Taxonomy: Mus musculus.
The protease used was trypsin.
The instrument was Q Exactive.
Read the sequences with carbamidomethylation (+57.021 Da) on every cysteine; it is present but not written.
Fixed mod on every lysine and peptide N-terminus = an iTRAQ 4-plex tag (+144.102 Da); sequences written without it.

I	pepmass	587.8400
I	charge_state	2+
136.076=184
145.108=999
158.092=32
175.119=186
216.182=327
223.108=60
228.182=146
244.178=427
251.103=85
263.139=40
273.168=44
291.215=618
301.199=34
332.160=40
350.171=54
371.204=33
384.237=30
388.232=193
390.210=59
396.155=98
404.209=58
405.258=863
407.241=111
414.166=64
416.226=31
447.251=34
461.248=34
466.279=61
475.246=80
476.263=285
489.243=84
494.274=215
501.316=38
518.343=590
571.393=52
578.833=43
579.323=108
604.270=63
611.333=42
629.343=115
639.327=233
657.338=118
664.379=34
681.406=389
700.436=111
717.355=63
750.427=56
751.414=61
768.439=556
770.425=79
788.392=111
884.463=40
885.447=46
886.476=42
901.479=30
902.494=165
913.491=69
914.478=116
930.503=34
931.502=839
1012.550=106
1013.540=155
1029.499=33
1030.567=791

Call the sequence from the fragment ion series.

The precursor ion (m/z 587.8400, charge 2+) has a neutral mass of 1173.665 Da.

y series, C-terminal residue first, counted from water plus a proton (19.018):
y1 291.215: +272.197 = K(+144.10)
y2 405.258: +114.043 = N
y3 518.343: +113.085 = L/I
y4 681.406: +163.063 = Y
y5 768.439: +87.033 = S
y6 931.502: +163.063 = Y
Step from the last y ion to MH+: 243.17 = V with the terminal +144.10

Beginning at a proton (1.007), read the b ions from the N-terminus:
b1 244.178: +243.171 = V with the terminal +144.10
b2 407.241: +163.063 = Y
b3 494.274: +87.033 = S
b4 657.338: +163.064 = Y
b5 770.425: +113.087 = L/I
b6 884.463: +114.038 = N
Gap between the last b ion and the whole peptide (MH+, less water): 272.20 = K(+144.10)

The match is VYSYLNK (calculated mass 1173.664 Da). The ladders do not distinguish L from I.

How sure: very high
Peak identities: 136.076 [immonium Y]; 145.108 [whole tag]; 216.182 [a(1)]; 223.108 [internal YS-CO]; 244.178 [b(1)]; 251.103 [internal YS]; 291.215 [y(1)]; 388.232 [y(2)-NH3]; 396.155 [internal YSY-H2O]; 405.258 [y(2)]; 407.241 [b(2)]; 414.166 [internal YSY]; 466.279 [a(3)]; 476.263 [b(3)-H2O]; 494.274 [b(3)]; 501.316 [y(3)-NH3]; 518.343 [y(3)]; 578.833 [precursor-H2O²⁺]; 579.323 [precursor-NH3²⁺]; 629.343 [a(4)]; 639.327 [b(4)-H2O]; 657.338 [b(4)]; 664.379 [y(4)-NH3]; 681.406 [y(4)]; 750.427 [y(5)-H2O]; 751.414 [y(5)-NH3]; 768.439 [y(5)]; 770.425 [b(5)]; 884.463 [b(6)]; 913.491 [y(6)-H2O]; 914.478 [y(6)-NH3]; 931.502 [y(6)]